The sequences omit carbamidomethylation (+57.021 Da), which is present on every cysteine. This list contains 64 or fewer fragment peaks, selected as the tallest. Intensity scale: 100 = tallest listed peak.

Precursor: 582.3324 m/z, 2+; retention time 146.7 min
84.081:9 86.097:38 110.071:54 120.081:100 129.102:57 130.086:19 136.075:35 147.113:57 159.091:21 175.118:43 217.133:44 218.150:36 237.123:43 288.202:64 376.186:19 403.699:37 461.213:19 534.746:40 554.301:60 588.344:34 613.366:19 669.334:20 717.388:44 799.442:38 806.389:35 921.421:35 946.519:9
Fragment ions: 84.081: imm(K-NH3); 86.097: imm(L/I); 120.081: imm(F); 129.102: y1-H2O; 130.086: y1-NH3; 147.113: y1; 159.091: imm(W); 218.150: y2; 613.366: b5; 799.442: b6; 946.519: b7
Possible sequences:
1) RITELWFAK	confident
Formula: C56H86N14O13
Calculated mass: 1162.6499 Da
Error: +0.3 ppm
Intensity explained: 39%
Bonds covered: 4 of 8
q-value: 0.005
From protein: Dehydrogenase (PP_1663, Q88MB1)
Measured neutral mass: 1162.650 Da
Order not shown by the fragments: R1-L5

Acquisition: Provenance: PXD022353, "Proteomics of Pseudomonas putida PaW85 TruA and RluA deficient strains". The sample under study is from Pseudomonas putida KT2440. Conditions of this sample: strain: PaW85 (KT2440 isogenic); material: whole cells; genotype: rluA deletion; medium: M9 glucose + casamino acids; time: mid-log phase. Digested with trypsin. Acquired on LTQ Orbitrap XL.